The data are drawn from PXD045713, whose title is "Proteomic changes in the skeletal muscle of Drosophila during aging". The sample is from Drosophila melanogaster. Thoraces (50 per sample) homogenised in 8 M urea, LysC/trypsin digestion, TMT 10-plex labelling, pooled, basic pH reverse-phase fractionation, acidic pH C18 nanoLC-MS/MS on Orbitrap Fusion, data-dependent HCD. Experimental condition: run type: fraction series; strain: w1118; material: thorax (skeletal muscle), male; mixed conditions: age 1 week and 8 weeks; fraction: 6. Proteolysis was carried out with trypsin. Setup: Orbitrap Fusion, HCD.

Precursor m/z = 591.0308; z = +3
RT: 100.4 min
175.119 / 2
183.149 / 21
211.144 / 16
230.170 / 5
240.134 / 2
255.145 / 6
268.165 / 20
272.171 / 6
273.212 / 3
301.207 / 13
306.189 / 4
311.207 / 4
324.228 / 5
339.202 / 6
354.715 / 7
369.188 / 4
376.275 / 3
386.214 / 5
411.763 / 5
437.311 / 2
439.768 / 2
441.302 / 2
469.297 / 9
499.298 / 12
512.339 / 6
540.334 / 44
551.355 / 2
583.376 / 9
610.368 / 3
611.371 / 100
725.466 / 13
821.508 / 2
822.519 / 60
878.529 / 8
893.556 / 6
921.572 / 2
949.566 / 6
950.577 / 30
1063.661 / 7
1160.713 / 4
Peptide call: [TMT6plex]-APAAAPLGAPLILNPR
How sure: 99%
Not ruled out: n/a
Theoretical neutral mass: 1770.0719 Da
Error: -0.7 ppm
Matched intensity: 95%
Backbone bonds with an ion: 13 of 15
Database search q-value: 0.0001
Observed mass: 1770.071 Da
Residues the ladder does not order: P2-A3
Ions assigned:
175.119 / 2 y1
183.149 / 21 PL-CO internal
211.144 / 16 PL internal
230.170 / 5 whole tag
240.134 / 2 PAA internal
255.145 / 6 y2-NH3
268.165 / 20 PLG internal
272.171 / 6 y2
273.212 / 3 a1
301.207 / 13 b1
306.189 / 4 ?
311.207 / 4 ?
324.228 / 5 PLI internal
339.202 / 6 APLG internal
354.715 / 7 ?
369.188 / 4 y3-NH3
376.275 / 3 ?
386.214 / 5 y3
411.763 / 5 y7++
437.311 / 2 PLIL internal
439.768 / 2 ?
441.302 / 2 a3
469.297 / 9 b3
499.298 / 12 y4
512.339 / 6 a4
540.334 / 44 b4
551.355 / 2 PLILN internal
583.376 / 9 a5
610.368 / 3 ?
611.371 / 100 b5
725.466 / 13 y6
821.508 / 2 b7
822.519 / 60 y7
878.529 / 8 b8
893.556 / 6 y8
921.572 / 2 a9
949.566 / 6 b9
950.577 / 30 y9
1063.661 / 7 y10
1160.713 / 4 y11